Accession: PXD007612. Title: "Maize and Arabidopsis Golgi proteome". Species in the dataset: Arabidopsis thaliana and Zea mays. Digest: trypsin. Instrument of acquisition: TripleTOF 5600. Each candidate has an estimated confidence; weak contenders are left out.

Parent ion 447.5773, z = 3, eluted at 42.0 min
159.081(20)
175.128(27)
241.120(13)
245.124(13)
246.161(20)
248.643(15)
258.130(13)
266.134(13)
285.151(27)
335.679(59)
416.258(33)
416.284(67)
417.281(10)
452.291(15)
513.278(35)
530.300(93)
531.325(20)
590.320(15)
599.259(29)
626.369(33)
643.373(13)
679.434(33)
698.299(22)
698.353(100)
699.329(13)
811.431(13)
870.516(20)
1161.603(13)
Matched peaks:
y5 530.300
y5-NH3 513.278
y4 416.258
y6-NH3 626.369
b5 599.259
int LNG 285.151
b6 698.299
a2 159.081
y2 246.161
y8 870.516
y6 643.373
b7 811.431
Possible peptides:
#1 DAFHQVLNGLAR, high, 99%
Mods: none; Elemental formula: C59H93N19O17; Precursor error: +7.7 ppm; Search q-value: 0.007